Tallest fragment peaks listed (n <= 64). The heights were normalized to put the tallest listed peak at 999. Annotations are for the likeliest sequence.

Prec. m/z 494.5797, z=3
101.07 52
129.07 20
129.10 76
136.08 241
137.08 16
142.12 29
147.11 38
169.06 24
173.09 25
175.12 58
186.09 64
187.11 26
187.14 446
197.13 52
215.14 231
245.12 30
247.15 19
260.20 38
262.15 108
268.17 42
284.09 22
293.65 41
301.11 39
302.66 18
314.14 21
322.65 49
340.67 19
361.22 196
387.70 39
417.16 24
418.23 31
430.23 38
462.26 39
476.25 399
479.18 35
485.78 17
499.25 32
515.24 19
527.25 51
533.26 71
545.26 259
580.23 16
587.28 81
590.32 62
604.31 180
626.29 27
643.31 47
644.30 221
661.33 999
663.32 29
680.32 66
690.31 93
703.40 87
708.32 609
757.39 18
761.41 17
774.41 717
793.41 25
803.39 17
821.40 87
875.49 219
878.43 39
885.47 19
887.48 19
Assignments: [(136.08, "immonium Y"), (137.08, "immonium Y M+1"), (173.09, "int TA"), (175.12, "y1"), (186.09, "int GQ"), (245.12, "y2-17"), (262.15, "y2"), (293.65, "y5-18(2+)"), (301.11, "int GQD"), (302.66, "y5(2+)"), (322.65, "y6-17(2+)"), (361.22, "y3"), (417.16, "int TAED"), (430.23, "b4"), (476.25, "y4"), (479.18, "int AEDY"), (527.25, "b5-18"), (545.26, "b5"), (587.28, "y5-17"), (604.31, "y5"), (643.31, "y6-18"), (644.30, "y6-17"), (661.33, "y6"), (680.32, "a6"), (690.31, "b6-18"), (708.32, "b6"), (757.39, "y7-17"), (774.41, "y7"), (793.41, "a7"), (803.39, "b7-18"), (821.40, "b7"), (878.43, "b8")]
Candidate sequences:
#1 KTAEDYLGQDVSR [0.99]
Matched intensity: 72%; Backbone bonds with an ion: 9 of 12; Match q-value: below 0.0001; Residues whose order the peaks leave open: K1-E4
Probably co-isolated: ITALQSDIK (2+), giving y1 147.11, b2 215.14, y2 260.20, y4 462.26, y5 590.32, y6 703.40, y8 875.49

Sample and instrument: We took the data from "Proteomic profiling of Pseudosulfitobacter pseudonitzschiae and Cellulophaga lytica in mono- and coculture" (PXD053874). Organisms in this study: Cellulophaga lytica and Pseudosulfitobacter pseudonitzschiae. Recorded for this sample: material: cells from agar colonies; medium: RMAR agar (1.2% agar). Protein cleavage by trypsin. The instrument in this experiment was Orbitrap Exploris 480; ions were fragmented by HCD.